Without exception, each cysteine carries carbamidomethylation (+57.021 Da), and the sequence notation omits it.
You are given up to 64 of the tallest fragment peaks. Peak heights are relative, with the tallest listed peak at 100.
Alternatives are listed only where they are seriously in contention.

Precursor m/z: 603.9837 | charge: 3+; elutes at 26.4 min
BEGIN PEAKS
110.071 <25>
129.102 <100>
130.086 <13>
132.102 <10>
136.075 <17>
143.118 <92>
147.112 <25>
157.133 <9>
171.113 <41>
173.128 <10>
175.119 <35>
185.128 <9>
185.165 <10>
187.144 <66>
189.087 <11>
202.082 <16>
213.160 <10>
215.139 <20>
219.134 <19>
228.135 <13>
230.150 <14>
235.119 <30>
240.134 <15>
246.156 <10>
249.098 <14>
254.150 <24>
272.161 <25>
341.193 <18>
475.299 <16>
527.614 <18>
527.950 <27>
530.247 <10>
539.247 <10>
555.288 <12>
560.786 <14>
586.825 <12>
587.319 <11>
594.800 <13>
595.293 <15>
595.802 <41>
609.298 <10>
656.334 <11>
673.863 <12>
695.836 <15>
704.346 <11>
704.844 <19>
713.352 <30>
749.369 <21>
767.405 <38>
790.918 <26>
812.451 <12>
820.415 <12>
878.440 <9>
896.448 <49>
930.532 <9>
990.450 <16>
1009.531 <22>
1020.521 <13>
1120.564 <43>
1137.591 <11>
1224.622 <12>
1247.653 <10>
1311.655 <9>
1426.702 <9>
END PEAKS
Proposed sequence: GITINSSQIEYETAKR (confidence 0.75)
Annotation: [(136.075, "Y immonium"), (143.118, "a2+"), (171.113, "b2+"), (175.119, "y1+"), (187.144, "int IT-CO"), (202.082, "int NS"), (215.139, "int IT"), (228.135, "int IN"), (254.150, "b3-H2O+"), (272.161, "b3+"), (475.299, "y4+"), (560.786, "y9-NH3++"), (587.319, "y5-NH3+"), (656.334, "y11++"), (704.346, "y12-H2O++"), (704.844, "y12-NH3++"), (713.352, "y12++"), (767.405, "y6+"), (820.415, "y14++"), (878.440, "y7-H2O+"), (896.448, "y7+"), (1009.531, "y8+"), (1120.564, "y9-NH3+"), (1137.591, "y9+"), (1224.622, "y10+"), (1311.655, "y11+")]

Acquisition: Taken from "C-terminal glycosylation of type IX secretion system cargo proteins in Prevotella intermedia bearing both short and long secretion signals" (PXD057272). Biological source: Prevotella intermedia ATCC 25611 = DSM 20706. Sample conditions: strain: ATCC 25611; medium: brain-heart infusion and tryptic soy broth with hemin, vitamin K and cysteine; time: 24 h growth. Proteins were cut into peptides with trypsin. Instrument: Orbitrap Fusion Lumos.